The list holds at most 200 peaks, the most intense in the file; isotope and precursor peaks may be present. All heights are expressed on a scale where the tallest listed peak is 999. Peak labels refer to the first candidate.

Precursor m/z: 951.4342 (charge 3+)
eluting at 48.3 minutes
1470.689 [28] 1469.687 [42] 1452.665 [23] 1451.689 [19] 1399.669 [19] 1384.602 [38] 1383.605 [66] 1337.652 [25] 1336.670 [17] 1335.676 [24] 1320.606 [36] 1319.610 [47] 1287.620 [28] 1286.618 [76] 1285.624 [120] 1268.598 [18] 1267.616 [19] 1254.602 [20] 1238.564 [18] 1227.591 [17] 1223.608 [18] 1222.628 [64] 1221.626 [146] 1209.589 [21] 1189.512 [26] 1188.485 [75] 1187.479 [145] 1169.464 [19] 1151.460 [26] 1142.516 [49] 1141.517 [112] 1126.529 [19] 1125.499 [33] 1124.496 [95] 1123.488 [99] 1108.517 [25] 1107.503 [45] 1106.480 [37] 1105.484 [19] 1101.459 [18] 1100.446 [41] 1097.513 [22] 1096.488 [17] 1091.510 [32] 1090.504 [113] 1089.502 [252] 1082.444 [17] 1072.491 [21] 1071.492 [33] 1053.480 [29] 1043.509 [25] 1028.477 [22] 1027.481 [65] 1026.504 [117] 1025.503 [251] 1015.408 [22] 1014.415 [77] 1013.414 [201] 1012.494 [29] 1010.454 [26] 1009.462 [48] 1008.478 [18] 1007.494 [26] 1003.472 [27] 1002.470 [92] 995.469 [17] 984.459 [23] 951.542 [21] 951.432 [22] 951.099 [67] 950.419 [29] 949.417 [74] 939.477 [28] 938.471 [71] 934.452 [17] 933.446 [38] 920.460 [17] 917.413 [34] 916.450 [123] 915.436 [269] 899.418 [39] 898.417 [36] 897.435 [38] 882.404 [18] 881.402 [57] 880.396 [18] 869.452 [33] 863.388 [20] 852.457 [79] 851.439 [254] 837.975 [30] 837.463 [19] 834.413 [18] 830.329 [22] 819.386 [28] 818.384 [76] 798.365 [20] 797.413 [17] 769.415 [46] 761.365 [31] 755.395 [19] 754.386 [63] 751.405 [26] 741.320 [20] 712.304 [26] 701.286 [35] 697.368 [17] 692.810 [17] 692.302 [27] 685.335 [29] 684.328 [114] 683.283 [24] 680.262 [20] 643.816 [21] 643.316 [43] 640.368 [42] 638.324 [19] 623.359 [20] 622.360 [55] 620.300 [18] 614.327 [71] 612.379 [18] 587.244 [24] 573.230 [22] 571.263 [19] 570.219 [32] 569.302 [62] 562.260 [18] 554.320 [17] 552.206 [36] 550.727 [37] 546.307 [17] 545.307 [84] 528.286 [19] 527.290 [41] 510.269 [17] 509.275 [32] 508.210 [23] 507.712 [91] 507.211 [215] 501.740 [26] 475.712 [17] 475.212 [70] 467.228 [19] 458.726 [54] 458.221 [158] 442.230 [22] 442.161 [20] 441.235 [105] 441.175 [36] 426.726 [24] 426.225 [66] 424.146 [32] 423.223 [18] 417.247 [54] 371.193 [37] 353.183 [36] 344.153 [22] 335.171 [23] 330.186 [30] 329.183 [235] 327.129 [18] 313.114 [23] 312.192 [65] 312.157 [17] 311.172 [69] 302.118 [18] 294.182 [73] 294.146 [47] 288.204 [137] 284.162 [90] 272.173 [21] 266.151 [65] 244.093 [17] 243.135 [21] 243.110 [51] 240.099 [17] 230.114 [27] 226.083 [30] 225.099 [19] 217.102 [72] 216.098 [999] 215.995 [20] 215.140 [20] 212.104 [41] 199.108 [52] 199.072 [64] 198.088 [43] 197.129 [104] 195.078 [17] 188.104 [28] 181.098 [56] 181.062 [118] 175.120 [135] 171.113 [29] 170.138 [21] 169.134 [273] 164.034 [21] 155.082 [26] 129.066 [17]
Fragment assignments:
m/z 175.120: y1 +R
m/z 288.204: y2 +L
m/z 417.247: y3 +E
m/z 545.307: y4 +Q
m/z 712.304: y5 +S[Phospho]
m/z 1013.414: y8 +PGM[Oxidation]
m/z 507.211: y8^2+
m/z 1100.446: y9 +S
m/z 550.727: y9^2+
m/z 1187.479: y10 +S
m/z 1383.605: y12 +PV
m/z 692.302: y12^2+
m/z 216.098: b2 +SQ
m/z 329.183: b3 +L
m/z 640.368: b6 +PTL
m/z 769.415: b7 +E
m/z 1012.494: b9 +QD
m/z 1227.591: b12 +GGT
m/z 1469.687: b14 +QN
m/z 614.327: y5-H3PO4
m/z 761.365: y6-H3PO4
m/z 818.384: y7-H3PO4
m/z 915.436: y8-H3PO4
m/z 949.417: y8-CH4SO
m/z 458.221: y8-H3PO4^2+
m/z 475.212: y8-CH4SO^2+
m/z 1002.470: y9-H3PO4
m/z 1082.444: y9-H2O
m/z 501.740: y9-H3PO4^2+
m/z 1089.502: y10-H3PO4
m/z 1123.488: y10-CH4SO
m/z 1169.464: y10-H2O
m/z 1285.624: y12-H3PO4
m/z 1319.610: y12-CH4SO
m/z 643.316: y12-H3PO4^2+
m/z 1399.669: y13-H3PO4
m/z 198.088: b2-H2O
m/z 199.072: b2-NH3
m/z 311.172: b3-H2O
m/z 312.157: b3-NH3
m/z 509.275: b5-H2O
m/z 622.360: b6-H2O
m/z 751.405: b7-H2O
m/z 995.469: b9-NH3
m/z 1451.689: b14-H2O
m/z 1452.665: b14-NH3
m/z 188.104: a2
m/z 951.432: parent^3+
m/z 155.082: int PG
m/z 169.134: int PV-CO
m/z 171.113: int PT-CO
m/z 181.098: int PT-H2O
m/z 197.129: int PV
m/z 199.108: int PT
m/z 212.104: int NP
m/z 215.140: int TL
m/z 230.114: int TQ
m/z 243.110: int QN
m/z 243.135: int LE
m/z 244.093: int QD
m/z 266.151: int PVS-H2O
m/z 284.162: int PVS
m/z 294.182: int LPT-H2O
m/z 302.118: int PGM[Oxidation]
m/z 312.192: int LPT
m/z 353.183: int LEQ-H2O
m/z 371.193: int LEQ
m/z 441.235: int PTLE
m/z 170.138: int PV-CO isotope
m/z 217.102: b2 isotope
m/z 330.186: b3 isotope
m/z 458.726: y8-H3PO4^2+ isotope
m/z 475.712: y8-CH4SO^2+ isotope
m/z 507.712: y8^2+ isotope
m/z 508.210: y8^2+ 2nd isotope
m/z 546.307: y4 isotope
m/z 623.359: b6-H2O isotope
m/z 643.816: y12-H3PO4^2+ isotope
m/z 692.810: y12^2+ isotope
m/z 819.386: y7-H3PO4 isotope
m/z 950.419: y8-CH4SO isotope
m/z 1003.472: y9-H3PO4 isotope
m/z 1014.415: y8 isotope
m/z 1090.504: y10-H3PO4 isotope
m/z 1091.510: y10-H3PO4 2nd isotope
m/z 1101.459: y9 isotope
m/z 1124.496: y10-CH4SO isotope
m/z 1125.499: y10-CH4SO 2nd isotope
m/z 1188.485: y10 isotope
m/z 1286.618: y12-H3PO4 isotope
m/z 1287.620: y12-H3PO4 2nd isotope
m/z 1320.606: y12-CH4SO isotope
m/z 1384.602: y12 isotope
m/z 1470.689: b14 isotope
Possible identities:
- SQLPTLEQDGGTQNPVSSPGM[Oxidation]S[Phospho]QELR (99%)
PTMs: oxidation on M21 and phosphorylation on S22 | Formula: C113H187N34O48PS | Calculated monoisotopic mass: 2851.2695 Da | Error: +3.9 ppm | Backbone bonds with an ion: 15 of 25 | Species: Homo sapiens | Measured neutral mass: 2851.281 Da

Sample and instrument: The analysed material came from Homo sapiens. Recorded for this sample: strain: HEK293T; material: cells; genotype: Flag-YAP with HA-TAK1 kinase-dead overexpression; extract: anti-Flag immunoprecipitate (YAP). Protein cleavage by trypsin. Measured on LTQ Orbitrap Elite (HCD).